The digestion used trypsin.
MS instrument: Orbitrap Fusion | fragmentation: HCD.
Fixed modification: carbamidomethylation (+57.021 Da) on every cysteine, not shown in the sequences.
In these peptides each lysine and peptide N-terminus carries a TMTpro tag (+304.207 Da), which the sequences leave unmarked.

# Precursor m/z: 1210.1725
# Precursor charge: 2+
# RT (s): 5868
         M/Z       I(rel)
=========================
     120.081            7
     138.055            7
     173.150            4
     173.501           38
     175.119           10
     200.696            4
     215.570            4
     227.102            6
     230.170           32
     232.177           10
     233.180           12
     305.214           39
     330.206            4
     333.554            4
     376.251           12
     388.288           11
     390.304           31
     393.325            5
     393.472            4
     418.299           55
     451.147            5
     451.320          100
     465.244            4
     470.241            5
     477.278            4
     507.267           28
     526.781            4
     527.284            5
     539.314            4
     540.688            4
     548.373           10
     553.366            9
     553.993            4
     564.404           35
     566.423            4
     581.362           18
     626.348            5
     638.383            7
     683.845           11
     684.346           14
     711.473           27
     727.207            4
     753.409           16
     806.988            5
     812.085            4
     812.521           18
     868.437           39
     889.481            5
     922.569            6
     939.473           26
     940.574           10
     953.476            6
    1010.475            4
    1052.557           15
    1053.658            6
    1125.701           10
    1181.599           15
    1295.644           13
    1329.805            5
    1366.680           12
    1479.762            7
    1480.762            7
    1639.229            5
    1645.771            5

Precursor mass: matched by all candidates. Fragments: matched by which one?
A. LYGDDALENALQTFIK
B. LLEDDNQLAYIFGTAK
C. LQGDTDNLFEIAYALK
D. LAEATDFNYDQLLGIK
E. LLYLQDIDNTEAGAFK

A; LYGDDALENALQTFIK. Count the b and y ions that match: 17 for A, 4 for B, 3 for C, 4 for D and 2 for E.

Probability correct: 0.99
What each peak is:
| m/z | ion |
|---|---|
| 120.081 | Imm-F |
| 305.214 | cleaved tag |
| 390.304 | a(1) |
| 418.299 | b(1) |
| 451.147 | int YGDD |
| 451.320 | y(1) |
| 553.366 | a(2) |
| 564.404 | y(2) |
| 581.362 | b(2) |
| 638.383 | b(3) |
| 711.473 | y(3) |
| 753.409 | b(4) |
| 812.521 | y(4) |
| 868.437 | b(5) |
| 922.569 | y(5)-H2O |
| 939.473 | b(6) |
| 940.574 | y(5) |
| 1052.557 | b(7) |
| 1053.658 | y(6) |
| 1181.599 | b(8) |
| 1295.644 | b(9) |
| 1366.680 | b(10) |
| 1479.762 | b(11) |
| 1480.762 | b(11) isotope |